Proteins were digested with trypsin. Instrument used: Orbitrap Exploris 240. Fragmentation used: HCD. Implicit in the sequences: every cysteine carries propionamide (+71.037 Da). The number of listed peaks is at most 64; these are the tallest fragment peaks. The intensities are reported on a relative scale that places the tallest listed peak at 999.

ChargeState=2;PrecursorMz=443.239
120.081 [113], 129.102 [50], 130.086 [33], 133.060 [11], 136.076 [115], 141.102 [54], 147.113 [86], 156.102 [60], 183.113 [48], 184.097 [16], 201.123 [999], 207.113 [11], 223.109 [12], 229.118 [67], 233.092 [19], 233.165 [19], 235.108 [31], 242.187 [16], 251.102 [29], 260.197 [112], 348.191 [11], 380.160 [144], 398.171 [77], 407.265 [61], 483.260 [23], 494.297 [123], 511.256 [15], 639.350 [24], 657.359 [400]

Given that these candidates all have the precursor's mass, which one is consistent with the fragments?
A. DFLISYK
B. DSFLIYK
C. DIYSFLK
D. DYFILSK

Choice C (DIYSFLK). For the b and y ions, the match counts are 1 for A, 1 for B, 6 for C and 1 for D.

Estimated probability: 99%
Matched peaks:
* 147.113 = y1
* 260.197 = y2
* 407.265 = y3
* 494.297 = y4
* 657.359 = y5
* 229.118 = b2
* 129.102 = y1-H2O
* 130.086 = y1-NH3
* 242.187 = y2-H2O
* 639.350 = y5-H2O
* 201.123 = a2
* 207.113 = int. SF-CO
* 223.109 = int. YS-CO
* 233.092 = int. YS-H2O
* 235.108 = int. SF
* 251.102 = int. YS
* 348.191 = int. SFL
* 380.160 = int. YSF-H2O
* 398.171 = int. YSF
* 511.256 = int. IYSF
* 120.081 = F immonium
* 136.076 = Y immonium